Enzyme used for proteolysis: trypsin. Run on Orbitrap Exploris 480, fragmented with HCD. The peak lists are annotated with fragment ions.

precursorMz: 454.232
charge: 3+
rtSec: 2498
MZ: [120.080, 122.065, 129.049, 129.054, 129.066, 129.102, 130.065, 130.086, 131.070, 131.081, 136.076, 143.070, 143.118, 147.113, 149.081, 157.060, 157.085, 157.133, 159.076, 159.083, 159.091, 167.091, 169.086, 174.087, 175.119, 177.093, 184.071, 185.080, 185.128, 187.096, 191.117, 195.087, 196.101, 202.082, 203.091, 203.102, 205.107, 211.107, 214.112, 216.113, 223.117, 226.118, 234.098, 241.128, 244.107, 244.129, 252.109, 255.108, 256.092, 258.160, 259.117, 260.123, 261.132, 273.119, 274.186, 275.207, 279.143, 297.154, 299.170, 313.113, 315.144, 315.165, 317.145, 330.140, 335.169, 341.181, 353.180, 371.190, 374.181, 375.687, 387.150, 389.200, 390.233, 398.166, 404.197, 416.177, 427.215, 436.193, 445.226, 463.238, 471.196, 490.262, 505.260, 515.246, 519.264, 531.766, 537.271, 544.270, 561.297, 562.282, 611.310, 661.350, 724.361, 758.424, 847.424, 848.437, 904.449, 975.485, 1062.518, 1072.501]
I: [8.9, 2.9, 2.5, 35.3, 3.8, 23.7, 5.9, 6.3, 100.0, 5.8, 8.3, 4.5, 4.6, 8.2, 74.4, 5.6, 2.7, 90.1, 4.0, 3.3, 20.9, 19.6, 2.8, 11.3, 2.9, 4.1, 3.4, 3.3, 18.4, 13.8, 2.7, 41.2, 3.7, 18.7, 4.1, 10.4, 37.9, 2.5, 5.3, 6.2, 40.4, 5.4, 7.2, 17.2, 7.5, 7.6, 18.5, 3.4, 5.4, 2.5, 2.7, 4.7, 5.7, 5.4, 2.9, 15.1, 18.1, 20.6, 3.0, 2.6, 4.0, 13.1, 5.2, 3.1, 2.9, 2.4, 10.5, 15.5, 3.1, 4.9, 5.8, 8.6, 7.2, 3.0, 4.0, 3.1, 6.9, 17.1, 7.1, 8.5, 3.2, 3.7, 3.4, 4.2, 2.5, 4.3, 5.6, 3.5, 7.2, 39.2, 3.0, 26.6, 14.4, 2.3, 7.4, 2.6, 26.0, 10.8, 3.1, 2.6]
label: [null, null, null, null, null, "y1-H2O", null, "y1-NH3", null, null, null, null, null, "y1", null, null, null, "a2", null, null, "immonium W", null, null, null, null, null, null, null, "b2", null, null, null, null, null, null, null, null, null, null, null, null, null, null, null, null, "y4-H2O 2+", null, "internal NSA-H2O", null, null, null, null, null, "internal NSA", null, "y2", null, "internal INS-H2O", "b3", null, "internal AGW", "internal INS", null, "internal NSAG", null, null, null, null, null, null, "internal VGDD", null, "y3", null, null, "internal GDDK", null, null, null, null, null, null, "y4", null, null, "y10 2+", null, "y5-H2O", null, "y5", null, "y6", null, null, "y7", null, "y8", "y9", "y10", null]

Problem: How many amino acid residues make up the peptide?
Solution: It has 13 residues.

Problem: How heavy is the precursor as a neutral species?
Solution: (m/z − 1.00728) × 3 = 1359.674 Da.

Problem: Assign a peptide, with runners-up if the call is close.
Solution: AINSAGWVGDDKK, probability 99%

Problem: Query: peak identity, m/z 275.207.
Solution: The peak at m/z 275.207 comes from y2, that is, the last 2 residues (KK), charge 1+.

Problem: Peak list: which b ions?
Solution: b2 and b3.

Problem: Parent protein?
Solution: S-acyltransferase (AXG93_115s1640, A0A176W6X7), residues 316 to 328; it is shared, with other genes numbering 1.

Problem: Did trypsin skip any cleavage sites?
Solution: Yes; the enzyme missed 1, after K12.